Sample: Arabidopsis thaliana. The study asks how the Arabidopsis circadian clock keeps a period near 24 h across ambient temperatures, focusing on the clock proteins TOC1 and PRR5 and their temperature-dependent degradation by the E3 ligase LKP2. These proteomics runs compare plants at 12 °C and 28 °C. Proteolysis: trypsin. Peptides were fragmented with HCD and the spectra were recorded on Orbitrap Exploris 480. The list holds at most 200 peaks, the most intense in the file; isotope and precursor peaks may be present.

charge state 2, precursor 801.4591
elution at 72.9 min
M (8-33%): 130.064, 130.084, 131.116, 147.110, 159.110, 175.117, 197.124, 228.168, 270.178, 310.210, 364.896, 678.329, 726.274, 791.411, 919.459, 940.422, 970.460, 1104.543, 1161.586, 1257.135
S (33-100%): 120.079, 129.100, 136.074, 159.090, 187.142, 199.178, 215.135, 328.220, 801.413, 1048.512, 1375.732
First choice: LITLLEQINSQTTK
Confidence: highly likely, 90%
Next best: none found
Modifications: none | Formula: C70H124N18O24 | Calculated mass: 1600.9036 Da | Precursor mass error: +0.0 ppm | Share of listed intensity explained: 46% | Bonds covered: 8 of 13 | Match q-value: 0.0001
Annotation:
y1 +K: 147.110
y6: 678.329
y7 +I: 791.411
y8 +Q: 919.459
y9 +E: 1048.512
y10 +L: 1161.586
y12 +TL: 1375.732
b3 +LIT: 328.220
y1-H2O: 129.100
y1-NH3: 130.084
b3-H2O: 310.210
a2: 199.178